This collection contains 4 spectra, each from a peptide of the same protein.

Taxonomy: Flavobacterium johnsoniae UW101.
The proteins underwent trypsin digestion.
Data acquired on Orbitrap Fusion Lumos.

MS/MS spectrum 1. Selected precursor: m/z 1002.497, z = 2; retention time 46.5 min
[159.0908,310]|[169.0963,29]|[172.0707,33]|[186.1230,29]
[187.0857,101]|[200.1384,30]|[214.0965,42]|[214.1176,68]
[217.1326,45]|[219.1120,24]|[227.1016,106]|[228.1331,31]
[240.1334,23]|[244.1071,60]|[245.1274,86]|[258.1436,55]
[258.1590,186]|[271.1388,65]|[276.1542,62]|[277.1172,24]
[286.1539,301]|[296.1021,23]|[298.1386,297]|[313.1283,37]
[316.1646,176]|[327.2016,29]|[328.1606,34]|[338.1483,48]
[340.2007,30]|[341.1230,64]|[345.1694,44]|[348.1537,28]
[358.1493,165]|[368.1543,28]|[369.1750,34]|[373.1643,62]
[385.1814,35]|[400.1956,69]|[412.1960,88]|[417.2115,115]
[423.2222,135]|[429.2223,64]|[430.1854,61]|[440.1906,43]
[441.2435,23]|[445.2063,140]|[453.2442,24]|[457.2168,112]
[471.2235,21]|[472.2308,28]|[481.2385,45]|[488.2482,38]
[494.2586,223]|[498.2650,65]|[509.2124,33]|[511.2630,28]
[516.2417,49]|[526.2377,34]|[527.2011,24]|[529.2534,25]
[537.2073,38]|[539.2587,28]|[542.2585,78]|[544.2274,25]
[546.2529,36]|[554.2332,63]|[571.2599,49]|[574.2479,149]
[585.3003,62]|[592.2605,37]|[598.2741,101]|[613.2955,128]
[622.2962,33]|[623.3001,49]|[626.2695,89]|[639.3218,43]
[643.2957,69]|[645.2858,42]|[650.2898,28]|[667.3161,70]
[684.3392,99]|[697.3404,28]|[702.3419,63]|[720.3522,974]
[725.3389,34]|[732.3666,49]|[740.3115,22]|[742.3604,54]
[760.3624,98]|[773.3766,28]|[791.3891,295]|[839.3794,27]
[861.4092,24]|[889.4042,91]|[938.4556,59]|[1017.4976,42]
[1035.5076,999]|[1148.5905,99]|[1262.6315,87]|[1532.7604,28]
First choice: VWWGNVNIPFAPEAFEK
Confidence: near certain, 99%
Also possible: none
Ions assigned: 159.0908 Imm-W, 169.0963 int AP, 172.0707 int GN, 186.1230 int NV-CO, 200.1384 int NI-CO, 214.1176 int NV, 217.1326 int PF-CO, 219.1120 int FA, 227.1016 int PE, 228.1331 int NI, 244.1071 int WG, 245.1274 int PF, 258.1436 y2-H2O+, 258.1590 a2+, 271.1388 int GNV, 276.1542 y2+, 277.1172 int FE, 286.1539 b2+, 298.1386 int APE, 316.1646 int PFA, 327.2016 int VNI, 328.1606 int NVN, 345.1694 int WW-CO, 348.1537 int EAF, 358.1493 int WGN, 369.1750 int APEA, 373.1643 int WW, 385.1814 int GNVN, 423.2222 y3+, 430.1854 int WWG, 441.2435 int NVNI, 445.2063 int FAPE, 457.2168 int WGNV, 472.2308 b3+, 494.2586 y4+, 529.2534 b4+, 542.2585 int PFAPE, 544.2274 int WWGN, 574.2479 int PEAFE, 613.2955 int PFAPEA, 623.3001 y5+, 626.2695 b5-NH3+, 643.2957 b5+, 702.3419 y6-H2O+, 720.3522 y6+, 725.3389 b6-NH3+, 742.3604 b6+, 773.3766 y7-H2O+, 791.3891 y7+, 839.3794 b7-NH3+, 938.4556 y8+, 1017.4976 y9-H2O+, 1035.5076 y9+, 1148.5905 y10+, 1262.6315 y11+, 1532.7604 y14+

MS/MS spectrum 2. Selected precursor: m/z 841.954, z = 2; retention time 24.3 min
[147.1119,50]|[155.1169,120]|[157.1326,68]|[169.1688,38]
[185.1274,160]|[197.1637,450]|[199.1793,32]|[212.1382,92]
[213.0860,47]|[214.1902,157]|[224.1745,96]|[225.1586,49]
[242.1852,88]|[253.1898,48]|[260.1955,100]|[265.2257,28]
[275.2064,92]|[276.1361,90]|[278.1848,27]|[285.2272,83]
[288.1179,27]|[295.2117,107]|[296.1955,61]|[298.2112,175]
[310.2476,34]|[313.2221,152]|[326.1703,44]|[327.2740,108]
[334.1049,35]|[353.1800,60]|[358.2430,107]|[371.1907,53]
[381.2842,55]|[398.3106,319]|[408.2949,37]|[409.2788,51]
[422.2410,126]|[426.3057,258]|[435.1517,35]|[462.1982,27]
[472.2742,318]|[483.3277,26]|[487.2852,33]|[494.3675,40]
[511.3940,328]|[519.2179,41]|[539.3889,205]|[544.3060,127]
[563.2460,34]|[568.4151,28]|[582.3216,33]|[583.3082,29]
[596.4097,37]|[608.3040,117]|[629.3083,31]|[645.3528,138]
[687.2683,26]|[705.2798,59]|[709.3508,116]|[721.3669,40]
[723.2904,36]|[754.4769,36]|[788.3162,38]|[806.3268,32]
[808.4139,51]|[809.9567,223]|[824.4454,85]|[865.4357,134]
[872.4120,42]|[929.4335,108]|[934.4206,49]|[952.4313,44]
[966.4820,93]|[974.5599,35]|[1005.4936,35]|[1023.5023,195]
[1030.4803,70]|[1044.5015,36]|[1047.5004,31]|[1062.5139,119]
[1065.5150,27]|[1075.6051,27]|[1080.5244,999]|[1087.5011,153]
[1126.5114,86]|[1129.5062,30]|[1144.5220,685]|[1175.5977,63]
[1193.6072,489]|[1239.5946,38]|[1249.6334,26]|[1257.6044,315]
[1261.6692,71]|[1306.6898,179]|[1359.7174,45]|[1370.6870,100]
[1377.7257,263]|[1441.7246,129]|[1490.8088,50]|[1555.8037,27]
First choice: KIALIGGTGYTGEM(+15.99)KK
Confidence: near certain, 99%
Also possible: none
Ions assigned: 147.1119 y1+, 214.1902 a2+, 224.1745 b2-H2O+, 225.1586 b2-NH3+, 242.1852 b2+, 275.2064 y2+, 285.2272 a3+, 288.1179 int TGE, 295.2117 b3-H2O+, 296.1955 b3-NH3+, 298.2112 int IAL, 313.2221 b3+, 334.1049 int GEM(+15.99), 358.2430 y3-CH4SO+, 398.3106 a4+, 408.2949 b4-H2O+, 409.2788 b4-NH3+, 422.2410 y3+, 426.3057 b4+, 435.1517 int TGEM(+15.99), 462.1982 int GEM(+15.99)K, 487.2852 y4-CH4SO+, 511.3940 a5+, 539.3889 b5+, 544.3060 y5-CH4SO+, 568.4151 a6+, 596.4097 b6+, 608.3040 y5+, 629.3083 y12++, 645.3528 y6-CH4SO+, 709.3508 y6+, 721.3669 y14++, 754.4769 b8+, 808.4139 y7-CH4SO+, 809.9567 parent-CH4SO++, 865.4357 y8-CH4SO+, 872.4120 y7+, 929.4335 y8+, 966.4820 y9-CH4SO+, 974.5599 b10+, 1023.5023 y10-CH4SO+, 1030.4803 y9+, 1075.6051 b11+, 1080.5244 y11-CH4SO+, 1087.5011 y10+, 1126.5114 y11-H2O+, 1144.5220 y11+, 1193.6072 y12-CH4SO+, 1239.5946 y12-H2O+, 1257.6044 y12+, 1261.6692 b13+, 1306.6898 y13-CH4SO+, 1370.6870 y13+, 1377.7257 y14-CH4SO+, 1441.7246 y14+, 1490.8088 y15-CH4SO+

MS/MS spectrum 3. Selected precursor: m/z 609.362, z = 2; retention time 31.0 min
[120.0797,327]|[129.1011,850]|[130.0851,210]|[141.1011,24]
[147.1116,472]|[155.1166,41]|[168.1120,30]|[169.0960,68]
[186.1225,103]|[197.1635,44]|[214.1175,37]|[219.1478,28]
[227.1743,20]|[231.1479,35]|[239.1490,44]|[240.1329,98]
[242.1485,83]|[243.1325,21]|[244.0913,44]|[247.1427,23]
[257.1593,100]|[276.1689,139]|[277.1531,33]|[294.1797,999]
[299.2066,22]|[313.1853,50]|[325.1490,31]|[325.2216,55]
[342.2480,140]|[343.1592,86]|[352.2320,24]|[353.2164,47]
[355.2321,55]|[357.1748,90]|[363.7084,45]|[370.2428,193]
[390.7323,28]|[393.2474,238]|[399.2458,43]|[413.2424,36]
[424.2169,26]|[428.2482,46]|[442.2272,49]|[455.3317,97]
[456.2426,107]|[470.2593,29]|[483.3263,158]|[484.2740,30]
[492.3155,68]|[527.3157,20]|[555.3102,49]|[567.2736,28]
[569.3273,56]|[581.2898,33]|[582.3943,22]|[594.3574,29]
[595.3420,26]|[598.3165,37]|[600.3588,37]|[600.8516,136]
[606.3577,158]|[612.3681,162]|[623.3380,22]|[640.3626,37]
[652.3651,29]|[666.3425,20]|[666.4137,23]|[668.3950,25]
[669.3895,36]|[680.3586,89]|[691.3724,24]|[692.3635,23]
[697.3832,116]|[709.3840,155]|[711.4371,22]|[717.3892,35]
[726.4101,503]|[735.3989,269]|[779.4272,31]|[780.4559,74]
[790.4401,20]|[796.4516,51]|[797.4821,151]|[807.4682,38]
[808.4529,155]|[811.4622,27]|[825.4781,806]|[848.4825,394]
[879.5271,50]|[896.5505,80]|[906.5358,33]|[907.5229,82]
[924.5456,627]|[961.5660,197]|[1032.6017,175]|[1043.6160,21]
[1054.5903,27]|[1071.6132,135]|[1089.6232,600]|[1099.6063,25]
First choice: KGALLENVVFK
Confidence: near certain, 99%
Also possible: none
Ions assigned: 120.0797 Imm-F, 129.1011 y1-H2O+, 130.0851 y1-NH3+, 147.1116 y1+, 168.1120 b2-H2O+, 169.0960 b2-NH3+, 186.1225 b2+, 214.1175 int NV, 219.1478 int VF-CO, 227.1743 int LL, 239.1490 b3-H2O+, 240.1329 b3-NH3+, 242.1485 int GAL, 243.1325 int LE, 244.0913 int EN, 247.1427 int VF, 257.1593 b3+, 276.1689 y2-H2O+, 277.1531 y2-NH3+, 294.1797 y2+, 313.1853 int NVV, 325.1490 int ENV-H2O, 342.2480 a4+, 343.1592 int ENV, 352.2320 b4-H2O+, 353.2164 b4-NH3+, 355.2321 int GALL, 357.1748 int LEN, 363.7084 b7++, 370.2428 b4+, 393.2474 y3+, 413.2424 b8++, 442.2272 int ENVV, 455.3317 a5+, 456.2426 int LENV, 470.2593 int LLEN, 483.3263 b5+, 492.3155 y4+, 594.3574 b6-H2O+, 595.3420 b6-NH3+, 600.3588 parent-H2O++, 600.8516 parent-NH3++, 606.3577 y5+, 612.3681 b6+, 709.3840 b7-NH3+, 717.3892 y6-H2O+, 726.4101 b7+, 735.3989 y6+, 797.4821 a8+, 807.4682 b8-H2O+, 808.4529 b8-NH3+, 825.4781 b8+, 848.4825 y7+, 896.5505 a9+, 906.5358 b9-H2O+, 907.5229 b9-NH3+, 924.5456 b9+, 961.5660 y8+, 1032.6017 y9+, 1043.6160 a10+, 1054.5903 b10-NH3+, 1071.6132 b10+, 1089.6232 y10+

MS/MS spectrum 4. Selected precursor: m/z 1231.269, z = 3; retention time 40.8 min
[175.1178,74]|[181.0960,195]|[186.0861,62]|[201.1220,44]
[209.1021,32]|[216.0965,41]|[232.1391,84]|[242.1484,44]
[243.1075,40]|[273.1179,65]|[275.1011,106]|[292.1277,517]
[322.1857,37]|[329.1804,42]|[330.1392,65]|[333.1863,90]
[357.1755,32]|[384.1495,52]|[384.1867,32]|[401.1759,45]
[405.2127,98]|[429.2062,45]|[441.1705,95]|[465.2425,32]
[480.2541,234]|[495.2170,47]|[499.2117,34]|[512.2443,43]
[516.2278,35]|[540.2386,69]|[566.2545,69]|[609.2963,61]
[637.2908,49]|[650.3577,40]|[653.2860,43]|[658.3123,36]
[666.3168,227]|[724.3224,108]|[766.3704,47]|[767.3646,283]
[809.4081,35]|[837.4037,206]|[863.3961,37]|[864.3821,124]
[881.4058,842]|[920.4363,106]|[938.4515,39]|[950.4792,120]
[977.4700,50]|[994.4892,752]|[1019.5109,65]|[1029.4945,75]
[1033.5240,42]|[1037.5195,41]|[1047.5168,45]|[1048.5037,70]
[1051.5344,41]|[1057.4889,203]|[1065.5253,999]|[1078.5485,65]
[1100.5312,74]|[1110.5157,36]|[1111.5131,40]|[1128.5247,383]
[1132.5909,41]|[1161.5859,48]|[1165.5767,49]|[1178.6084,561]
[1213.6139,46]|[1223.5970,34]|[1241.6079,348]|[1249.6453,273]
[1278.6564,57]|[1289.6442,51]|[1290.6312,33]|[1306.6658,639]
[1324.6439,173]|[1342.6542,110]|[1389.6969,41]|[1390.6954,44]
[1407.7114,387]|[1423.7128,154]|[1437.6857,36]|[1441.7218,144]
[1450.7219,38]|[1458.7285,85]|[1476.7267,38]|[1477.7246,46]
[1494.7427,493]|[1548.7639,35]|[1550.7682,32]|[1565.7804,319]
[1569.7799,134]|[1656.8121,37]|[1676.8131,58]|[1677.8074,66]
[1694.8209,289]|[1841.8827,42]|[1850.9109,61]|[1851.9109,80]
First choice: YQLSADELHAITVQSGQGVEASTGALAINTGEFTGR
Confidence: near certain, 99%
Also possible: none
Ions assigned: 175.1178 y1+, 186.0861 int GQ, 201.1220 int LS, 209.1021 int HA, 216.0965 int QS, 232.1391 y2+, 242.1484 int QL, 243.1075 int GQG, 273.1179 int QSG, 275.1011 b2-NH3+, 292.1277 b2+, 322.1857 int LHA, 329.1804 int QLS, 330.1392 int SGQG, 333.1863 y3+, 357.1755 int GVEA, 384.1867 y7++, 401.1759 int QSGQ, 405.2127 b3+, 480.2541 y4+, 495.2170 int DELH, 609.2963 y5+, 666.3168 y6+, 767.3646 y7+, 863.3961 y8-H2O+, 864.3821 y8-NH3+, 881.4058 y8+, 920.4363 b8+, 977.4700 y9-NH3+, 994.4892 y9+, 1029.4945 a9+, 1047.5168 y10-H2O+, 1048.5037 y10-NH3+, 1057.4889 b9+, 1065.5253 y10+, 1100.5312 a10+, 1110.5157 b10-H2O+, 1111.5131 b10-H2O+ isotope, 1128.5247 b10+, 1161.5859 y11-NH3+, 1178.6084 y11+, 1213.6139 a11+, 1223.5970 b11-H2O+, 1241.6079 b11+, 1249.6453 y12+, 1289.6442 y13-NH3+, 1306.6658 y13+, 1324.6439 b12-H2O+, 1342.6542 b12+, 1389.6969 y14-H2O+, 1390.6954 y14-NH3+, 1407.7114 y14+, 1423.7128 b13-H2O+, 1441.7218 b13+, 1476.7267 y15-H2O+, 1477.7246 y15-NH3+, 1494.7427 y15+, 1548.7639 y16-NH3+, 1565.7804 y16+, 1569.7799 b14+, 1656.8121 b15+, 1676.8131 y17-H2O+, 1677.8074 y17-NH3+, 1694.8209 y17+, 1841.8827 b17+, 1850.9109 y19+, 1851.9109 y19+ isotope

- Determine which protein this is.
  Phosphoenolpyruvate carboxykinase (ATP) (pckA, A5FK68).

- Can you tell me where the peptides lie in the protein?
  YQLSADELHAITVQSGQGVEASTGALAINTGEFTGR (25-60), VWWGNVNIPFAPEAFEK (77-93), KIALIGGTGYTGEMKK (186-201), KGALLENVVFK (296-306).

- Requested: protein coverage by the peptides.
  80 of the 534 residues, or 15%.